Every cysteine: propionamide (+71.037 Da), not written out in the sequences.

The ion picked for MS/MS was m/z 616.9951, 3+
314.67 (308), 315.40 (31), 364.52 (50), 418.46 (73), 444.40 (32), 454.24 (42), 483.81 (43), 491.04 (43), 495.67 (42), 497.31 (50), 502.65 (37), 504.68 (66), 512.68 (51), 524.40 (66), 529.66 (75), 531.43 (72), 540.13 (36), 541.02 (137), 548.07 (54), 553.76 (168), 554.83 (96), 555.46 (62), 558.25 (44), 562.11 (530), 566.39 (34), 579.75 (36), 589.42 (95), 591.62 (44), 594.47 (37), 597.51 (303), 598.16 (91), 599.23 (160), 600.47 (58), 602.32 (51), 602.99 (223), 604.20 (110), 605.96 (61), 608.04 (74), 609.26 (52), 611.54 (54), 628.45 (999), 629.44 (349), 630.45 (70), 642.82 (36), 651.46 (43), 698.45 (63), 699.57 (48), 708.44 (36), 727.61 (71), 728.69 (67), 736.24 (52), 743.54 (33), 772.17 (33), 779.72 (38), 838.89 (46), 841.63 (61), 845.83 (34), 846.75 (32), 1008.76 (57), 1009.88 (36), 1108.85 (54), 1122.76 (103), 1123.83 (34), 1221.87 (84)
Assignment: VRDVLDFYNVPIQDR (confidence 75%)
Labelled peaks: 418.46 (y(3)), 531.43 (y(4)), 628.45 (y(5)), 314.67 (y(5)++), 727.61 (y(6)), 841.63 (y(7)), 698.45 (b(6)), 845.83 (b(7)), 1008.76 (b(8)), 1122.76 (b(9)), 562.11 (b(9)++), 1221.87 (b(10)), 553.76 (b(9)-NH3++), 629.44 (y(5) iso1), 1009.88 (b(8) iso1), 1123.83 (b(9) iso1)

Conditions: The biological material was derived from Homo sapiens. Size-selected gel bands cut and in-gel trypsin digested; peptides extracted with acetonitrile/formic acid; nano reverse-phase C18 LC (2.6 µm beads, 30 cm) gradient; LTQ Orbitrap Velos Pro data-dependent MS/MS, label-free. Conditions of this sample: material: neurons. The peptides come from proteins digested with trypsin. Acquisition: CID on LTQ Orbitrap Velos. Fragment m/z values are accurate only to about 0.5.